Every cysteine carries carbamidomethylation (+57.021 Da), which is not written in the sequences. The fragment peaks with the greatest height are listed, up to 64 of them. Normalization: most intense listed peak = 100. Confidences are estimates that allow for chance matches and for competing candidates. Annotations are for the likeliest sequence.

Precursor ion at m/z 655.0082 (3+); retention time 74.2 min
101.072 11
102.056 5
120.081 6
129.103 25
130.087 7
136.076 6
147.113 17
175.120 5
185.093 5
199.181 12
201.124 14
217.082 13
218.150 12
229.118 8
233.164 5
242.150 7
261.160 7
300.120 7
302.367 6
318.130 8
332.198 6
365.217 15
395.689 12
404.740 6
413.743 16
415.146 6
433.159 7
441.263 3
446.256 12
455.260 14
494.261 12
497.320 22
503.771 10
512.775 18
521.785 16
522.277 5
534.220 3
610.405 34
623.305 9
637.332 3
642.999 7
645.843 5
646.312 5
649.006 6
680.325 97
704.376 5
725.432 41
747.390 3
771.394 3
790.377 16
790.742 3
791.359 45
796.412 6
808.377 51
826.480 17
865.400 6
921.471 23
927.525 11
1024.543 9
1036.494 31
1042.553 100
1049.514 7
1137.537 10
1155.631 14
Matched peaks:
y1	147.113
y2	218.150
y3	365.217
y4	494.261
y5	623.305
y6	680.325
y7	808.377
y8	921.471
y9	1036.494
y10	1137.537
b4	497.320
b5	610.405
b6	725.432
b7	826.480
b7^2+	413.743
b8	927.525
b9	1042.553
b9^2+	521.785
b10	1155.631
y1-18	129.103
y1-17	130.087
y2-17	201.124
y7-18	790.377
y7-17	791.359
y7-18^2+	395.689
b7-18^2+	404.740
b8-18^2+	455.260
b9-18	1024.543
b9-18^2+	512.775
precursor-18^3+	649.006
int DT	217.082
int LD	229.118
int QL	242.150
int DTT-18	300.120
int DTT	318.130
int DTTD	433.159
imm Q	101.072
imm E	102.056
imm F	120.081
Possible peptides:
- VRQLLDTTDIQGEEFAK (99%)
Calculated monoisotopic mass: 1962.0058 Da; Mass error: -1.6 ppm; Share of listed intensity explained: 85%; Bonds covered: 13 of 16; Protein match: Receptor-interacting serine/threonine-protein kinase 2 (RIPK2, O43353); Residues: 487-503; Taxon: Homo sapiens

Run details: The sample material stems from Homo sapiens. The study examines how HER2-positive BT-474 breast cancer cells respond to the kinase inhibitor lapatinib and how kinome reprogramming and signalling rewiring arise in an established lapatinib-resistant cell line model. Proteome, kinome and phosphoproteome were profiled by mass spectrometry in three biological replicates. Recorded for this sample: material: cultured breast cancer cells. Peptides were produced with trypsin as the protease. Precursor fragmentation: HCD.